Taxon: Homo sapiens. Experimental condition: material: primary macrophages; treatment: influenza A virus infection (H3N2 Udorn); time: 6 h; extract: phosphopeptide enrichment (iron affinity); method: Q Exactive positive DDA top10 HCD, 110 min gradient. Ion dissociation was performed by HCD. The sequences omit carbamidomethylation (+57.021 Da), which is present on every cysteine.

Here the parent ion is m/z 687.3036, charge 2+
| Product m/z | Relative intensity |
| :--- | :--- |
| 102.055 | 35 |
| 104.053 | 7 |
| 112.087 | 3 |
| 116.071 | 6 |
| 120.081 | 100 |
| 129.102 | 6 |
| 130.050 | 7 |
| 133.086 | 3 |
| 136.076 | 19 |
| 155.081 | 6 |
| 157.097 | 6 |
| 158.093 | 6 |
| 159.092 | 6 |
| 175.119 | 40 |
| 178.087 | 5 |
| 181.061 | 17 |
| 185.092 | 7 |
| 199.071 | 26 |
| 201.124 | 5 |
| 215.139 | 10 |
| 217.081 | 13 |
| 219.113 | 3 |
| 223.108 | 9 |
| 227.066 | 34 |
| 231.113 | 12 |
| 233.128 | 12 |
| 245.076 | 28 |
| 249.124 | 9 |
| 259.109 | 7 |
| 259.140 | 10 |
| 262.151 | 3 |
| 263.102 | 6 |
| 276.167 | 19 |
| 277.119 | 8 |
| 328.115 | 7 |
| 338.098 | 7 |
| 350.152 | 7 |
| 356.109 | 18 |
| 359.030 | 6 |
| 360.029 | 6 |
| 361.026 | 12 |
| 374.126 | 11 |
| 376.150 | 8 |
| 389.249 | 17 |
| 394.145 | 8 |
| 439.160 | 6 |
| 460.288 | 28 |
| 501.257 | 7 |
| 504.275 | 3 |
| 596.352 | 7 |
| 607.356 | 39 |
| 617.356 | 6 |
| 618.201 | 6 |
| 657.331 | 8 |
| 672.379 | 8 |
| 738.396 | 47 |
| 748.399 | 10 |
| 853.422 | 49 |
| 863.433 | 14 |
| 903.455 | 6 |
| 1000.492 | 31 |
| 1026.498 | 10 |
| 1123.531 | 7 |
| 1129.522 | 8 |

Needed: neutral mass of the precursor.
1372.593 Da [(m/z − 1.00728) × 2].

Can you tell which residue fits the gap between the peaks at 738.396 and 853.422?
The spacing of 115.026 matches aspartate (D), whose residue mass is 115.027.

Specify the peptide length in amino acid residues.
11 amino acid residues.

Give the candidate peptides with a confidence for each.
EDEFDMFALTR
Estimated probability: 99%
Next best: n/a

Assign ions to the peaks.
y1+ at 175.119; y2+ at 276.167; y3+ at 389.249; y4+ at 460.288; y5+ at 607.356; y6+ at 738.396; y7+ at 853.422; y8+ at 1000.492; b2+ at 245.076; y1-NH3+ at 158.093; y2-NH3+ at 259.140; b2-H2O+ at 227.066; b3-H2O+ at 356.109; b5-H2O+ at 618.201; a1+ at 102.055; a2+ at 217.081; int. LT at 215.139; int. FA at 219.113; int. EF-CO at 249.124; int. EF-H2O at 259.109; int. FD at 263.102; int. EF at 277.119; int. MFA at 350.152; int. FDM at 394.145; immonium M at 104.053; immonium R-NH3 at 112.087; immonium F at 120.081

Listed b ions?
b2.

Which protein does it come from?
Target of Myb1 membrane trafficking protein (TOM1, O60784), residues 363 to 373.

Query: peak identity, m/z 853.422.
m/z 853.422 corresponds to y7+, i.e. the last 7 residues (DMFALTR), charge 1+.